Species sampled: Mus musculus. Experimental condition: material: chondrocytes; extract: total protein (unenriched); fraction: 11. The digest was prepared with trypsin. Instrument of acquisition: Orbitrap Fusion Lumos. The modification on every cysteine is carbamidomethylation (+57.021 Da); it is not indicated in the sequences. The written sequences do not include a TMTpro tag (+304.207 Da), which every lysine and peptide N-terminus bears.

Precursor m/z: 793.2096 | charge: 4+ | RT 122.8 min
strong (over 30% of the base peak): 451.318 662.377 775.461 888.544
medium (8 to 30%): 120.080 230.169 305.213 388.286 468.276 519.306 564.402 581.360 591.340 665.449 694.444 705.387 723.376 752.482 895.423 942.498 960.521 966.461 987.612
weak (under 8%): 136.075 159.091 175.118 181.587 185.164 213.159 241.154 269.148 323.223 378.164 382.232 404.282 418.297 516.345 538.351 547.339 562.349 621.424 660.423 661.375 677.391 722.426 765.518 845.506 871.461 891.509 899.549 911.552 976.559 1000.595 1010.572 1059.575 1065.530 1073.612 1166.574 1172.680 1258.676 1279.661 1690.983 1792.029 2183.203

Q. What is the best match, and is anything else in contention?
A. {"GSAAAIIVYDITKEETFSTLK": "99%"}

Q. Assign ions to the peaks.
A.
120.080: imm(F)
136.075: imm(Y)
185.164: int. IV-CO
213.159: int. IV
305.213: intact tag
378.164: int. VYD
451.318: y1
562.349: int. KE
564.402: y2
591.340: b4
662.377: b5
665.449: y3
752.482: y4
775.461: b6
888.544: b7
899.549: y5
987.612: b8
1000.595: y6
1010.572: y12++
1258.676: y8
1690.983: y9
1792.029: y10
2183.203: y13